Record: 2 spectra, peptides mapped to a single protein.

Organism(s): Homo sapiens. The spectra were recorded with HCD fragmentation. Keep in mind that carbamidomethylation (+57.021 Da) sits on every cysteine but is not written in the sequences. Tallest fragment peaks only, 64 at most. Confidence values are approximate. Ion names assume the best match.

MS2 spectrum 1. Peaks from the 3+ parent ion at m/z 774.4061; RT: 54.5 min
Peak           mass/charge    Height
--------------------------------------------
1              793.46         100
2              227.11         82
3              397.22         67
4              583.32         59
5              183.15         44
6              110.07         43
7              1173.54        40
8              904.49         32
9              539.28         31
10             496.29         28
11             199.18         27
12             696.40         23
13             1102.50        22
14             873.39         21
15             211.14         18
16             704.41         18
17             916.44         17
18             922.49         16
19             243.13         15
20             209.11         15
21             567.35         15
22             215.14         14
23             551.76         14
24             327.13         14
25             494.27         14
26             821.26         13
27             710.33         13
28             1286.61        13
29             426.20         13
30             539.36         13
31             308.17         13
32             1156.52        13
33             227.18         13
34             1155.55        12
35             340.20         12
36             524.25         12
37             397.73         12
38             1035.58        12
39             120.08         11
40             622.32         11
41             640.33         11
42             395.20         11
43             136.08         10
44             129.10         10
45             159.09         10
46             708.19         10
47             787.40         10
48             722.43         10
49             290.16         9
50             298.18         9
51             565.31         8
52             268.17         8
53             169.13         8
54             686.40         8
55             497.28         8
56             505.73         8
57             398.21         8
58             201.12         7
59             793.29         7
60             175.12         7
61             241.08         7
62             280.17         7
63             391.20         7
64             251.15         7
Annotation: 227.11 (y2); 340.20 (y3); 397.22 (y4); 496.29 (y5); 583.32 (y6); 696.40 (y7); 793.46 (y8); 922.49 (y9); 1035.58 (y10); 211.14 (b2); 539.28 (b5); 640.33 (b6); 787.40 (b7); 916.44 (b8); 1102.50 (b10); 1173.54 (b11); 1286.61 (b12); 565.31 (y6-H2O); 904.49 (y9-H2O); 622.32 (b6-H2O); 1156.52 (b11-NH3); 183.15 (a2); 298.18 (a3); 199.18 (internal-LI-CO); 201.12 (internal-VT); 215.14 (internal-IE-CO); 227.18 (internal-LI); 243.13 (internal-IE); 251.15 (internal-IH); 308.17 (internal-GIH); 327.13 (internal-PDN); 426.20 (internal-PDNV); 567.35 (internal-PLSVGI); 110.07 (immonium H); 120.08 (immonium F)
Peptide matches:
* LPDNVTFEEGALIEPLSVGIHA (99%)

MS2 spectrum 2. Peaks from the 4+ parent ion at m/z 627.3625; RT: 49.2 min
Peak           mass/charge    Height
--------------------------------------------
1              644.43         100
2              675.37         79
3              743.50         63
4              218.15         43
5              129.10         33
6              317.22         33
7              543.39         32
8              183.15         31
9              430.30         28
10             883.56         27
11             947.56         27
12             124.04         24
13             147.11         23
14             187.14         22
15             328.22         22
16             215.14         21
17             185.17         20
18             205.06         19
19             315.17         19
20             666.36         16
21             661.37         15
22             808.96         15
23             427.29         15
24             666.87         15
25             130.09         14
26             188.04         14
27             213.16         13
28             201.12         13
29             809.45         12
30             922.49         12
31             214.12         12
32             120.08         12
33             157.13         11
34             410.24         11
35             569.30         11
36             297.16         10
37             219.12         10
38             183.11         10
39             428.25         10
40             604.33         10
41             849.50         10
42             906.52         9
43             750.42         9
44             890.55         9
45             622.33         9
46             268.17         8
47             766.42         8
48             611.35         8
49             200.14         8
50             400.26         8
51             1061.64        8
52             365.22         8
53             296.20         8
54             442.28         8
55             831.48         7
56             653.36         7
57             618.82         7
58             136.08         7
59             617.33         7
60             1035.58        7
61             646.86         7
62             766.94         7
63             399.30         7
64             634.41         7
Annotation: 147.11 (y1); 218.15 (y2); 317.22 (y3); 430.30 (y4); 543.39 (y5); 644.43 (y6); 743.50 (y7); 947.56 (y9); 428.25 (b5); 611.35 (b12²⁺); 646.86 (b13²⁺); 675.37 (b14²⁺); 808.96 (b17²⁺); 130.09 (y1-NH3); 200.14 (y2-H2O); 201.12 (y2-NH3); 883.56 (y9-CH4SO); 410.24 (b5-H2O); 129.10 (a2); 400.26 (a5); 185.17 (internal-VL-CO); 187.14 (internal-TL-CO); 205.06 (internal-GM[Oxidation]); 213.16 (internal-VL); 215.14 (internal-TL); 268.17 (internal-GPI); 328.22 (internal-TLL); 427.29 (internal-VTLL)
Peptide matches:
* GVTLGHKVLVCGAGPIGM[Oxidation]VTLLVAK (98%)

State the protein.
Sorbitol dehydrogenase (SORD, Q00796).

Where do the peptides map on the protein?
LPDNVTFEEGALIEPLSVGIHA (143-164), GVTLGHKVLVCGAGPIGMVTLLVAK (169-193).

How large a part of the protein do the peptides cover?
47 out of 357 residues (13%).